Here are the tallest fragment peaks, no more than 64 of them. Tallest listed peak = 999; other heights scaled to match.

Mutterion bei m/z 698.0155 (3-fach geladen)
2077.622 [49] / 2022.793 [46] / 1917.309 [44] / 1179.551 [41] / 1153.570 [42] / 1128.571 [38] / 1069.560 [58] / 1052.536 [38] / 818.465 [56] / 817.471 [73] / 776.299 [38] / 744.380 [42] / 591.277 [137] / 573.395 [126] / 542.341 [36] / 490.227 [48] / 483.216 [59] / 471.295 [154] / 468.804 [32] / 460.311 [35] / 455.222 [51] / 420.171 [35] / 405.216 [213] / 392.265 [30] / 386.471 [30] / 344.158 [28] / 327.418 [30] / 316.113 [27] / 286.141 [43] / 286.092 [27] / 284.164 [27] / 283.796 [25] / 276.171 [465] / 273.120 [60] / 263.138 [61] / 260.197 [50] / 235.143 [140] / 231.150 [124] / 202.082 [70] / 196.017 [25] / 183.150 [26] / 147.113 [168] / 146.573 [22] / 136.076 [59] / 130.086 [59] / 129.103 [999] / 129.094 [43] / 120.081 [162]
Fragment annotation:
m/z 147.113: y(1)
m/z 260.197: y(2)
m/z 460.311: y(4)
m/z 573.395: y(5)
m/z 817.471: y(7)
m/z 1069.560: y(9)
m/z 276.171: b(2)
m/z 405.216: b(3)
m/z 591.277: b(5)
m/z 129.103: y(1)-H2O
m/z 130.086: y(1)-NH3
m/z 1052.536: y(9)-NH3
m/z 286.141: GEV internal
m/z 316.113: EGE internal
m/z 120.081: Imm-F
Shortlist:
- FKEGEVTTMN(+0.98)HEDLSLLK | 98%
Theoretical neutral mass: 2091.0194 Da | Error: +2.5 ppm | Bonds covered: 9 of 17 | Organism: Homo sapiens

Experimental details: In terms of species, the sample is from Homo sapiens. Peptides were produced with trypsin as the protease. How were the ions fragmented? By HCD.